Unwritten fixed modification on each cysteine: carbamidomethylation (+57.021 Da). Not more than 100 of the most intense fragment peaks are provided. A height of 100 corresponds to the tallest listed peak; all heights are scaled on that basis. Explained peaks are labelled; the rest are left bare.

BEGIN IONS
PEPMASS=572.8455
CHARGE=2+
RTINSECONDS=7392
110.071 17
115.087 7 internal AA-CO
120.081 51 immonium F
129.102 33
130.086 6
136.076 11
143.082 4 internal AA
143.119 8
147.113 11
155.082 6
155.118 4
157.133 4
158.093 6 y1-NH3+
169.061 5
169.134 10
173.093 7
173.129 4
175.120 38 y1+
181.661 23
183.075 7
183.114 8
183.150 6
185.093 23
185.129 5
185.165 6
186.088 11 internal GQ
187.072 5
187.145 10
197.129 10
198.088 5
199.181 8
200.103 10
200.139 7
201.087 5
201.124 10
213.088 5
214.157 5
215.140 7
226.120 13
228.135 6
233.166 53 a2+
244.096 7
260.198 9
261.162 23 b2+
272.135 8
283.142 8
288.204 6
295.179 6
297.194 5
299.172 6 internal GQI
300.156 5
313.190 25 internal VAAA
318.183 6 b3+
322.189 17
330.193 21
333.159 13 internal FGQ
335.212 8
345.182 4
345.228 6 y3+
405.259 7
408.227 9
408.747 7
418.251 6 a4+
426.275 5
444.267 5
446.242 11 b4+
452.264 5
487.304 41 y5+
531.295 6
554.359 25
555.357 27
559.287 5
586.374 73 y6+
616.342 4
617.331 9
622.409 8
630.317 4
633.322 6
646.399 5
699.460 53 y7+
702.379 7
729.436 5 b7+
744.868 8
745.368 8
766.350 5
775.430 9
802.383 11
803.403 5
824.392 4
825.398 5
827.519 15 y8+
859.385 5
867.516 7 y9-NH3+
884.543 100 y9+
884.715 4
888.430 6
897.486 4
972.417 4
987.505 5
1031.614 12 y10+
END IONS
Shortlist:
1. LFGQIVAAAVR (confidence 99%)
Calculated monoisotopic mass: 1143.6764 Da; Error: +0.0 ppm; Share of listed intensity explained: 47%; Bond coverage: 9 of 10; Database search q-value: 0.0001; Protein: Probable tRNA-dihydrouridine synthase (dus, P9WNS7); Location: 140-150; Neutral mass: 1143.676 Da; Stretches of unproven order: A9-V10

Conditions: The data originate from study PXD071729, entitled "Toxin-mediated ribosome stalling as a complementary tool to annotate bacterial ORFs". Source species: Mycobacterium tuberculosis H37Rv. Proteins were cut into peptides with trypsin. The peptides were measured on Orbitrap Eclipse.